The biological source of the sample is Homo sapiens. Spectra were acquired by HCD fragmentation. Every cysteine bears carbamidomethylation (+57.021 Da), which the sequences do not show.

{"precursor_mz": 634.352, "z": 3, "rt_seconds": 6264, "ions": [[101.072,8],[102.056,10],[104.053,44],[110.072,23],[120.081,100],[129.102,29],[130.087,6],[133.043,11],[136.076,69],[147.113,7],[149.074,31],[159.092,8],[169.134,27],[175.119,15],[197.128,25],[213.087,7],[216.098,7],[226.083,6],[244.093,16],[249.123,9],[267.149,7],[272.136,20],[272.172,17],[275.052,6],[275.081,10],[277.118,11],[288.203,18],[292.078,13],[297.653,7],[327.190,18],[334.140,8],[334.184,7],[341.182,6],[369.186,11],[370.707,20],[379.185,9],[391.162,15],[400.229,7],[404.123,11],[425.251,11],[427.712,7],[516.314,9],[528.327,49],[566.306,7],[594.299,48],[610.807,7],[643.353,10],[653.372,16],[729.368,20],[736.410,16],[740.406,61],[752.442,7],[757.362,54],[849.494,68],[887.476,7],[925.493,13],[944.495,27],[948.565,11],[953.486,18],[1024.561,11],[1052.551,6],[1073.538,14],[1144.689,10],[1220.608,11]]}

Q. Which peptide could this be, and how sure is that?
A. RDPPQYPVVPVHLDRI (0.99)

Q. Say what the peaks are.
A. 101.072 = immonium Q, 110.072 = immonium H, 136.076 = immonium Y, 272.136 = b(2), 288.203 = y(2), 297.653 = b(5) 2+, 327.190 = y(5) 2+, 369.186 = b(3), 379.185 = b(6) 2+, 425.251 = y(7) 2+, 427.712 = b(7) 2+, 516.314 = y(4), 566.306 = b(10)-H2O 2+, 594.299 = b(5), 653.372 = y(5), 729.368 = a(6), 752.442 = y(6), 757.362 = b(6), 849.494 = y(7), 925.493 = a(8), 948.565 = y(8), 953.486 = b(8), 1024.561 = a(9), 1052.551 = b(9), 1144.689 = y(10)

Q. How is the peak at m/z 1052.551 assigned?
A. The peak at m/z 1052.551 comes from b(9), that is, the first 9 residues (RDPPQYPVV), charge 1+.

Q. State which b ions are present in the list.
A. b2, b3, b5, b6, b7, b8 and b9.

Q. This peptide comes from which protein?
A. Non-secretory ribonuclease (RNASE2, P10153), residues 145 to 160.